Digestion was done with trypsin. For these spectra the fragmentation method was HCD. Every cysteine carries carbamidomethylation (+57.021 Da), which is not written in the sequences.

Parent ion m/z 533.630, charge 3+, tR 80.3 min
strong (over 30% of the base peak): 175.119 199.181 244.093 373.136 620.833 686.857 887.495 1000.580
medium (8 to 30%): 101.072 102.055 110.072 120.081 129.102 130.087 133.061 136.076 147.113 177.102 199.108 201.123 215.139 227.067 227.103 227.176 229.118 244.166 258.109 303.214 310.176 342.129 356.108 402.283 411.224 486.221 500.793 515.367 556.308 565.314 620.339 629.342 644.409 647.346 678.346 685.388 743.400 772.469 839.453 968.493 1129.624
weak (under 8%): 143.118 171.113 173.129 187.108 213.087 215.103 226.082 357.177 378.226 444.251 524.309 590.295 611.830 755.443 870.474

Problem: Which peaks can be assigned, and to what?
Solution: 101.072 -> Imm-Q; 102.055 -> Imm-E; 175.119 -> y1; 199.181 -> a2; 201.123 -> internal-LD-CO; 227.176 -> b2; 229.118 -> internal-LD; 244.093 -> internal-DQ; 258.109 -> internal-QQ[Deamidated]; 303.214 -> y2; 357.177 -> internal-LDQ; 373.136 -> internal-DQQ[Deamidated]; 378.226 -> y6-NH3++; 402.283 -> y3; 444.251 -> y7++; 486.221 -> internal-LDQQ[Deamidated]; 500.793 -> y8++; 515.367 -> y4; 556.308 -> y9-H2O++; 565.314 -> y9++; 620.339 -> y10-H2O++; 620.833 -> y10-NH3++; 629.342 -> y10++; 644.409 -> y5; 678.346 -> y11-NH3++; 686.857 -> y11++; 743.400 -> y12++; 755.443 -> y6-NH3; 772.469 -> y6; 870.474 -> y7-NH3; 887.495 -> y7; 1000.580 -> y8; 1129.624 -> y9

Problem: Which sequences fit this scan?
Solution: LLDQQ[Deamidated]LDQELVKR (95%)

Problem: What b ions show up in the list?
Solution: b2.

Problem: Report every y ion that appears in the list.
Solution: y1, y2, y3, y4, y5, y6, y7, y8, y9, y10, y11 and y12.

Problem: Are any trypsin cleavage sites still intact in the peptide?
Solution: Yes: after K12 (1 in all).

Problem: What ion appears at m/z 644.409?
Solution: The peak at m/z 644.409 belongs to y5, i.e. the last 5 residues (ELVKR), charge 1+.